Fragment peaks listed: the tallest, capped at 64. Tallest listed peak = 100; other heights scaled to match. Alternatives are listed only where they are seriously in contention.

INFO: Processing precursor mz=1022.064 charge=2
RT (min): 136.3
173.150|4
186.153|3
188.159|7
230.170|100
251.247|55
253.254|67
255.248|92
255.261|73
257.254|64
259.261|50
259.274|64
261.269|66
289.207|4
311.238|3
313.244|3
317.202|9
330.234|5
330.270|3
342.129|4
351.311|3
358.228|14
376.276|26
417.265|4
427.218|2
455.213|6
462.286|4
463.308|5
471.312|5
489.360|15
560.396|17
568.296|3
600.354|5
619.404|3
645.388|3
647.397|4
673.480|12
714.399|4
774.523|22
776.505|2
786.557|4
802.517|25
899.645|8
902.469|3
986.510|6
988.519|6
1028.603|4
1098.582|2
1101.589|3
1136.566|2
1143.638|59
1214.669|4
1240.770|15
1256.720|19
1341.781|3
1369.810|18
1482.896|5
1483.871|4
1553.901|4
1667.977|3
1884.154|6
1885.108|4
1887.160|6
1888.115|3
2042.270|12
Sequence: [+229.1629]-QIENTSFSMTLVSK[+229.1629]
Estimated confidence: 90%
Other candidates: -
Modified residues: a TMT 6/10/11-plex tag on the N-terminus and a TMT 6/10/11-plex tag on K14; Chemical formula: C84[13C]8H153N19[15N]2O28S; Calculated monoisotopic mass: 2042.1124 Da; Intensity explained: 16%; Cleavages seen: 9 of 13; From protein: Saccharopine dehydrogenase-like C-terminal domain-containing protein (MGAL_10B000872, A0A8B6G851); Residues: 42-55; Neutral mass: 2042.113 Da
Peaks accounted for:
cleaved tag	230.170
y1	376.276
b1	358.228
y2	463.308
b2	471.312
b3	600.354
a1	330.234
b4	714.399
b6	902.469
b8	1136.566
y5	776.505
Another precursor seems to contribute: [+229.1629]-SQK[+229.1629]PEDLILALK[+229.1629], 2+, precursor 1021.65. Ions: y2 489.360, y3 560.396, y4 673.480, b3 802.517, y6 899.645, b6 1143.638, y9 1240.770, b7 1256.720, b8 1369.810, b9 1482.896

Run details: Species sampled: Mytilus galloprovincialis. Sample conditions: material: oocytes; multiplexed conditions: seawater control, DMSO 1.5 M, ethylene glycol 1.5 M, each cryoprotectant with flash freezing or monitored slow freezing; fraction: 7. Protease: trypsin. Data acquired on LTQ Orbitrap Elite.